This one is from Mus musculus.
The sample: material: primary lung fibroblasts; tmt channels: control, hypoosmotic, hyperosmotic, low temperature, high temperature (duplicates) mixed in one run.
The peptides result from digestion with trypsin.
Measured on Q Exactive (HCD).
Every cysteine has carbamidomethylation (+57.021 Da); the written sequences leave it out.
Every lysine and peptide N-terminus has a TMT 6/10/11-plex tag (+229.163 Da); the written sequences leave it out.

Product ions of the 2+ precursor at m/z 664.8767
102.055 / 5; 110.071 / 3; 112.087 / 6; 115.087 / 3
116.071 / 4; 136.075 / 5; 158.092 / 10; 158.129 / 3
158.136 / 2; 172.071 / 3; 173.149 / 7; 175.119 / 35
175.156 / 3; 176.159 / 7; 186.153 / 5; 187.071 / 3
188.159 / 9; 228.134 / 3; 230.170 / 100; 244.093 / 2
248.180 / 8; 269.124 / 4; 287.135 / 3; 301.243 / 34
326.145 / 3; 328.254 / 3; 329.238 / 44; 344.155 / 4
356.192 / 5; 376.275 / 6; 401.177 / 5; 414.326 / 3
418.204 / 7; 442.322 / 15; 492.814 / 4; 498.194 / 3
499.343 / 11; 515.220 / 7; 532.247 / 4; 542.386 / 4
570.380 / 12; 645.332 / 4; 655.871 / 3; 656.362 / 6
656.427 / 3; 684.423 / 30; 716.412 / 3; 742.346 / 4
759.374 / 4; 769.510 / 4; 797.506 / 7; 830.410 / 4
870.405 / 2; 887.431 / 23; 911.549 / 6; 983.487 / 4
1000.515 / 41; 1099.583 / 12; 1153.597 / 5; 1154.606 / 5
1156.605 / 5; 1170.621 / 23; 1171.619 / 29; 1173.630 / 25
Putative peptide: VLGANLNGGER
Match confidence: 99%
Elemental formula: C53[13C]4H98N17[15N]O18 | Theoretical neutral mass: 1327.7411 Da | Share of listed intensity explained: 71% | Cleavages seen: 8 of 10 | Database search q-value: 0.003 | Protein: Adipocyte enhancer-binding protein 1 (Aebp1, Q640N1) | Neutral mass: 1327.739 Da | Residues the ladder does not order: G8-E10
Identified fragments: imm. E at 102.055, imm. R-NH3 at 112.087, y1-NH3 at 158.092, int NG at 172.071, y1 at 175.119, int GE at 187.071, int NL at 228.134, whole tag at 230.170, int GGE at 244.093, y2-NH3 at 287.135, a1 at 301.243, b1 at 329.238, y3-NH3 at 344.155, int LGAN at 356.192, y4-NH3 at 401.177, a2 at 414.326, y4 at 418.204, b2 at 442.322, b3 at 499.343, y5-NH3 at 515.220, y5 at 532.247, a4 at 542.386, b4 at 570.380, y6 at 645.332, precursor-H2O^2 at 655.871, precursor-NH3^2 at 656.362, a5 at 656.427, b5 at 684.423, y7-NH3 at 742.346, y7 at 759.374, a6 at 769.510, b6 at 797.506, y8 at 830.410, y9-NH3 at 870.405, y9 at 887.431, b7 at 911.549, y10-NH3 at 983.487, y10 at 1000.515